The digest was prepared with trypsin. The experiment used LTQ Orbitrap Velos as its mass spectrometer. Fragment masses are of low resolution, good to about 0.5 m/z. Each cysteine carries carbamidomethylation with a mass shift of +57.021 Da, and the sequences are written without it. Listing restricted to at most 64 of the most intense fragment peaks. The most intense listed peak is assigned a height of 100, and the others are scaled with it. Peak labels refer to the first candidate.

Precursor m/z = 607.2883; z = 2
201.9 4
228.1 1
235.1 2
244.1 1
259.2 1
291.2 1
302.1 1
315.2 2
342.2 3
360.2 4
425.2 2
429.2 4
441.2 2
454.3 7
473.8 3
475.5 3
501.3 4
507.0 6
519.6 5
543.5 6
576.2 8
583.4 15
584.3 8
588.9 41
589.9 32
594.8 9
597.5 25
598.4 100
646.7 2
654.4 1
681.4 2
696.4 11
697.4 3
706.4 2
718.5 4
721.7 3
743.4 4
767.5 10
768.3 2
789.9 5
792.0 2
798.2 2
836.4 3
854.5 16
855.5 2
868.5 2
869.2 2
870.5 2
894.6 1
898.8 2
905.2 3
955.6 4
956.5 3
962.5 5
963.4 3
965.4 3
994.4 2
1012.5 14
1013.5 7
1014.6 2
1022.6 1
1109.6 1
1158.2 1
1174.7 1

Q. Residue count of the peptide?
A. It contains 12 residues.

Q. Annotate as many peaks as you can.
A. 291.2 y3 +GSK, 454.3 y4 +Y, 583.4 y5 +E, 696.4 y6 +L, 767.5 y7 +A, 854.5 y8 +S, 955.6 y9 +T, 1012.5 y10 +G, 507.0 y10^2, 259.2 b3 +NSG, 360.2 b4 +T, 836.4 y8-H2O, 342.2 b4-H2O, 429.2 b5-H2O, 501.3 b6-NH3, 743.4 b8-NH3, 962.5 b10-H2O, 598.4 p-H2O^2, 697.4 y6 M+1, 768.3 y7 M+1, 855.5 y8 M+1, 1013.5 y10 M+1

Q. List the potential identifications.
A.
1) NSGTSALEYGSK	99%

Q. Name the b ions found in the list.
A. b3 and b4.